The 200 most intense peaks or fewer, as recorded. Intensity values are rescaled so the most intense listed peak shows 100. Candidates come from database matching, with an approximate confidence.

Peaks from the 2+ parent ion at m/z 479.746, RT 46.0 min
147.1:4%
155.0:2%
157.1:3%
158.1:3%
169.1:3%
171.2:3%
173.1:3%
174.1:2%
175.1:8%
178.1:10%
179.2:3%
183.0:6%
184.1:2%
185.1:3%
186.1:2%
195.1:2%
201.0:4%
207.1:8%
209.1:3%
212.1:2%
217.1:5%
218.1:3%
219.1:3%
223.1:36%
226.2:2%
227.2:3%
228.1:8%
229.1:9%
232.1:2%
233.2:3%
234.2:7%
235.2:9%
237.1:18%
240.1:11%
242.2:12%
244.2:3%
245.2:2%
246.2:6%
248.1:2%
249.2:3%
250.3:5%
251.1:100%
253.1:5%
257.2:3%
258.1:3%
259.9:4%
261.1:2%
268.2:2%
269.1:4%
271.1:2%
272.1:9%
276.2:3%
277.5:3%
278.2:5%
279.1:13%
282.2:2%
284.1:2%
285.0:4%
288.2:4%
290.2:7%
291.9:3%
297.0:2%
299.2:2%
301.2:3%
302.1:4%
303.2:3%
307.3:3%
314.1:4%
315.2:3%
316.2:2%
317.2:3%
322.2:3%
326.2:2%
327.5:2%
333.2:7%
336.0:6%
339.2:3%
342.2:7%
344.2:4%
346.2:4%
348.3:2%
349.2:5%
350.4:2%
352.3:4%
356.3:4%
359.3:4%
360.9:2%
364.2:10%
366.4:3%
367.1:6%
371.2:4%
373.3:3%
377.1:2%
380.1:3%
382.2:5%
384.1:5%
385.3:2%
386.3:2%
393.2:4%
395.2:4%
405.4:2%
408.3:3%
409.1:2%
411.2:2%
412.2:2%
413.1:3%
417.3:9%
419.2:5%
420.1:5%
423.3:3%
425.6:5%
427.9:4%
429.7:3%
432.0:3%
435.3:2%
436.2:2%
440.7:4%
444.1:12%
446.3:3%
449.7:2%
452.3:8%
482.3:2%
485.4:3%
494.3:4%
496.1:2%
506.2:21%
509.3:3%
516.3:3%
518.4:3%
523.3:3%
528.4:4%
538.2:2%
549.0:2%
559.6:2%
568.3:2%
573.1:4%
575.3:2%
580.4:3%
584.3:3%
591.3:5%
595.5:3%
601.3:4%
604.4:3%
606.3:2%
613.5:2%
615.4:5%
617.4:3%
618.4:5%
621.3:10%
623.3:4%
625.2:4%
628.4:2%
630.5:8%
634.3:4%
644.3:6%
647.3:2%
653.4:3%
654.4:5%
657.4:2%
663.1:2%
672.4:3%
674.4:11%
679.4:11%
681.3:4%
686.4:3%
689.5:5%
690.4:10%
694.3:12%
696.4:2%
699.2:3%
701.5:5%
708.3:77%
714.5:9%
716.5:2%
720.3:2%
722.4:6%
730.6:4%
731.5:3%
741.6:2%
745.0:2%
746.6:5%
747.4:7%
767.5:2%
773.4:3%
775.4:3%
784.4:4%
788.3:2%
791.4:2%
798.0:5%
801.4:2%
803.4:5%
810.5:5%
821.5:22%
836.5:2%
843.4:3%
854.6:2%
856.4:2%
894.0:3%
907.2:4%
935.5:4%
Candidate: HLSDSIMR
Match probability: 99%
Share of listed intensity explained: 27%; Bond coverage: 7 of 7; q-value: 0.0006
Fragment matches:
- 251.1: b2
- 708.3: y6
- 223.1: a2
- 821.5: y7
- 506.2: y4
- 621.3: y5
- 175.1: y1
- 419.2: y3
- 784.4: b7
- 653.4: b6

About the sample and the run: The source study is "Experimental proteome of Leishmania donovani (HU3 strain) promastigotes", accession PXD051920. Origin (species): Leishmania donovani. Conditions of this sample: strain: HU3; material: promastigote cells; time: mid-logarithmic growth phase; medium: RPMI with 10% fetal bovine serum and hemin. Proteolysis: trypsin. What were the spectra measured on? LTQ Orbitrap Velos. Expect fragment mass errors of up to 0.5 m/z.